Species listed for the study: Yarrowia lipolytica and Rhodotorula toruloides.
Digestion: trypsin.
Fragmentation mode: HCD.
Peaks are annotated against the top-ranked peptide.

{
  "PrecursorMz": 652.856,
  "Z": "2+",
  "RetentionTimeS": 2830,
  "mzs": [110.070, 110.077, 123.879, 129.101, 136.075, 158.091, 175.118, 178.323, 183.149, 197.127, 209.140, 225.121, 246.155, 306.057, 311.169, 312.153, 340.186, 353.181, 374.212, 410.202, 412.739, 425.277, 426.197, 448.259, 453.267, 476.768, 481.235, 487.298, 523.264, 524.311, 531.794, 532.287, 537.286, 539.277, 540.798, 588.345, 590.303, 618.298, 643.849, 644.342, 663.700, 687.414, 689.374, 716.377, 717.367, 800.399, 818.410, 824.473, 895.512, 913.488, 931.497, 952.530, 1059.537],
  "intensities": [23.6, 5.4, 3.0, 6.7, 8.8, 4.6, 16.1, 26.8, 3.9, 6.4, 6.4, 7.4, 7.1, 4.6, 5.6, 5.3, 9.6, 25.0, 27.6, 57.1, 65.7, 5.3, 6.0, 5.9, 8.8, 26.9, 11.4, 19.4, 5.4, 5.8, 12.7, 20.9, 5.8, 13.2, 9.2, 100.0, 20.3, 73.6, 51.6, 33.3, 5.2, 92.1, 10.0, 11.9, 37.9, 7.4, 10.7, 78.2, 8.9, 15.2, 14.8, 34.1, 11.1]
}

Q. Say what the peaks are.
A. [(175.118, "y1"), (246.155, "y2"), (374.212, "y3"), (487.298, "y4"), (588.345, "y5"), (687.414, "y6"), (824.473, "y7"), (412.739, "y7++"), (895.512, "y8"), (448.259, "y8++"), (952.530, "y9"), (476.768, "y9++"), (540.798, "y10++"), (225.121, "b2"), (353.181, "b3"), (410.202, "b4"), (481.235, "b5"), (618.298, "b6"), (717.367, "b7"), (818.410, "b8"), (931.497, "b9"), (158.091, "y1-NH3"), (531.794, "y10-H2O++"), (532.287, "y10-NH3++"), (800.399, "b8-H2O"), (913.488, "b9-H2O"), (197.127, "a2"), (590.303, "a6"), (689.374, "a7"), (643.849, "precursor-H2O++"), (644.342, "precursor-NH3++"), (110.070, "imm(H)")]

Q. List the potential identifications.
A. [Gln->pyro-Glu]-QLQGAHVTIQAR - 99%